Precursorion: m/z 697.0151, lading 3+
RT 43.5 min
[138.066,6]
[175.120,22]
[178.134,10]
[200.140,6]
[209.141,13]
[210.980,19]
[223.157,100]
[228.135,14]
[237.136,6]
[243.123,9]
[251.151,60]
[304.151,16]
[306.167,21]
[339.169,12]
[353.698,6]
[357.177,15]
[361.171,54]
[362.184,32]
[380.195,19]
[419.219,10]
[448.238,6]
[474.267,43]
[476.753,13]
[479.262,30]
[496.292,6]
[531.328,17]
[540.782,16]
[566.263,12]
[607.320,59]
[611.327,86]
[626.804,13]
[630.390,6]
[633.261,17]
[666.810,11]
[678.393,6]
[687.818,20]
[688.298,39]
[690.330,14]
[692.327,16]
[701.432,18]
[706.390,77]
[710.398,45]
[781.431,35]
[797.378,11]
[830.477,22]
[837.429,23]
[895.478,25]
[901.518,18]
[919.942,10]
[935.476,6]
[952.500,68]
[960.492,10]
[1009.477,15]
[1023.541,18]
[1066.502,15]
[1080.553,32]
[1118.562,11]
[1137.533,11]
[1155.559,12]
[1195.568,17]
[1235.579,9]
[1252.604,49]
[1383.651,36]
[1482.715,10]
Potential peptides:
1) HIEVQVMGDGAGNAVHLGER | very high
Mods: none; Formula: C87H141N29O29S; Mass error: +3.1 ppm; Share of listed intensity explained: 76%; Cleavages seen: 15 of 19; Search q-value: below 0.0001; Observed mass: 2088.023 Da; Residues the ladder does not order: H1-I2, G8-D9, L17-E19
Annotation: y1 175.120; int. VQ-CO 200.140; int. VH-CO 209.141; a2 223.157; int. VQ 228.135; int. VH 237.136; b2 251.151; y5^2 306.167; int. EVQ-H2O 339.169; b6^2 353.698; int. EVQ 357.177; b3-H2O 362.184; b3 380.195; b7^2 419.219; y8^2 448.238; y4 474.267; y9^2 476.753; b4 479.262; y11^2 540.782; b5 607.320; y5 611.327; y13^2 626.804; a6 678.393; b14^2 690.330; y14^2 692.327; b6 706.390; y6 710.398; y7 781.431; y16-NH3^2 797.378; b7 837.429; y8 895.478; y18^2 919.942; y9-NH3 935.476; y9 952.500; b9 1009.477; y10 1023.541; b10 1066.502; y11 1080.553; b11 1137.533; y13-NH3 1235.579; y13 1252.604; y14 1383.651; y15 1482.715

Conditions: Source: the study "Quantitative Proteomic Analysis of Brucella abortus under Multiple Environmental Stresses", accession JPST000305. The sample originates from Brucella abortus. Recorded for this sample: strain: 104-M; material: cells. Proteolytic enzyme: trypsin. Which instrument? Q Exactive.